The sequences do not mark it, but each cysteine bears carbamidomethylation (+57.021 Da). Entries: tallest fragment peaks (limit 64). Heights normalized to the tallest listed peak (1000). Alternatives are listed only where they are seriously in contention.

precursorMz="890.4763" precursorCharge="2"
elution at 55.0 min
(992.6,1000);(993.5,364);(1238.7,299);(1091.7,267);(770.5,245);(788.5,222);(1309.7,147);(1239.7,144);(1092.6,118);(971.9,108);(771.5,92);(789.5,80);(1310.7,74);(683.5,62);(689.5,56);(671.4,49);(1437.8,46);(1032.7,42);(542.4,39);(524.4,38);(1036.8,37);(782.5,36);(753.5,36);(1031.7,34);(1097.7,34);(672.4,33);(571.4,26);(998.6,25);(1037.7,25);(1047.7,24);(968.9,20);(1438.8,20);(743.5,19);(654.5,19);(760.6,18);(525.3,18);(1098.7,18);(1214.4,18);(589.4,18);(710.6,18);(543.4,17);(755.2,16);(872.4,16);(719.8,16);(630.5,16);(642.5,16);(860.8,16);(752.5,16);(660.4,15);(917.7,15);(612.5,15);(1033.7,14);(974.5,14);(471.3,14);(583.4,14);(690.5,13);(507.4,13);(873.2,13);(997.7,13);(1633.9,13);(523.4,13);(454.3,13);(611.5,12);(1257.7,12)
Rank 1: GTIAQAFVPIVCGTAFK (99%)
Formula: C82H130N20O22S; Share of listed intensity explained: 80%; Bonds covered: 9 of 16; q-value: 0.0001; Measured neutral mass: 1778.938 Da
Peak labels: 523.4 y5, 683.5 y6, 782.5 y7, 992.6 y9, 1091.7 y10, 1238.7 y11, 1309.7 y12, 1437.8 y13, 542.4 b6, 689.5 b7, 788.5 b8, 998.6 b10, 1097.7 b11, 1257.7 b12, 1633.9 b16, 524.4 b6-H2O, 671.4 b7-H2O, 770.5 b8-H2O, 543.4 b6 iso1, 690.5 b7 iso1, 789.5 b8 iso1, 993.5 y9 iso1, 1092.6 y10 iso1, 1098.7 b11 iso1, 1239.7 y11 iso1, 1310.7 y12 iso1, 1438.8 y13 iso1

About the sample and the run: Sample organism: Chlamydomonas reinhardtii. Conditions of this sample: run type: fraction series; material: whole cells; fraction: 50. enzyme=trypsin. Note that fragmentation was by CID. Low-resolution MS/MS; allow 0.5 m/z on fragment masses.